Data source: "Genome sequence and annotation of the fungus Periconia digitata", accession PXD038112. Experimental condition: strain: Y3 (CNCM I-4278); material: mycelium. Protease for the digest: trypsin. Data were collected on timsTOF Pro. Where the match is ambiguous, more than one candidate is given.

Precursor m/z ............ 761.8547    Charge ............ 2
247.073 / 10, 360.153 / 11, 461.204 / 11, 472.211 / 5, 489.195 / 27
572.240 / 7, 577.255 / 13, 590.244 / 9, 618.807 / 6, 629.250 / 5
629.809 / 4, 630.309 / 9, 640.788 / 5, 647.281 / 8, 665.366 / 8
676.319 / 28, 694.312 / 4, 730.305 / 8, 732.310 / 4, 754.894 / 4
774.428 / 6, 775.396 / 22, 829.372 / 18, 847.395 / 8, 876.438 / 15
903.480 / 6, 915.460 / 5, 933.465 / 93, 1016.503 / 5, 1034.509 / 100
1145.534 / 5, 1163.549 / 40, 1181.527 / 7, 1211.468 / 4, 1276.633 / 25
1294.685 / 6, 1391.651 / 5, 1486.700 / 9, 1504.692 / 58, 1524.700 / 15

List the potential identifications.
MDLETGTVVDEWK (99%)

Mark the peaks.
247.073 b2, 360.153 b3, 461.204 a4, 489.195 b4, 572.240 b5-H2O, 577.255 y4, 590.244 b5, 629.250 b6-H2O, 629.809 y11-H2O 2+, 630.309 y11-NH3 2+, 647.281 b6, 676.319 y5, 730.305 b7-H2O, 775.396 y6, 829.372 b8-H2O, 847.395 b8, 876.438 y7, 915.460 y8-H2O, 933.465 y8, 1016.503 y9-H2O, 1034.509 y9, 1145.534 y10-H2O, 1163.549 y10, 1276.633 y11, 1391.651 y12

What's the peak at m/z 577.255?
The ion observed at m/z 577.255 is y4. It represents the last 4 residues (DEWK), charge 1+.